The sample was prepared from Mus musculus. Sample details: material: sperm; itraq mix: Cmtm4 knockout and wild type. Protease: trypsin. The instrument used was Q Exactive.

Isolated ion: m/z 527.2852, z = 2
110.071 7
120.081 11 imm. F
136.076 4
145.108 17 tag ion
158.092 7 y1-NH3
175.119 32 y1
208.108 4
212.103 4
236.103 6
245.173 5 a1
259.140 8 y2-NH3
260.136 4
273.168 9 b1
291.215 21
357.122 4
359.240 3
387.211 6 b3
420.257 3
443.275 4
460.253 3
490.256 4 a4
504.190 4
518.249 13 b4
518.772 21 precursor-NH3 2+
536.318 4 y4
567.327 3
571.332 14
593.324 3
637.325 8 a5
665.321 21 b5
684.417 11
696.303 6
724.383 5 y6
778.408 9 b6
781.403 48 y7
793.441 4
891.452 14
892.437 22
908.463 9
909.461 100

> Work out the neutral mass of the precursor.
1052.556 Da [(m/z − 1.00728) × 2].

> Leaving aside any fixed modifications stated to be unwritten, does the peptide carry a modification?
Yes. The peptide carries the following: an iTRAQ 4-plex tag on the N-terminus.

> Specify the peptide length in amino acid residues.
8 residues.

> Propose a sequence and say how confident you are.
1) (itraq4)-QGGMFLTR: 0.99

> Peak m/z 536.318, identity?
What appears at m/z 536.318 is y4, namely the last 4 residues (FLTR), charge 1+.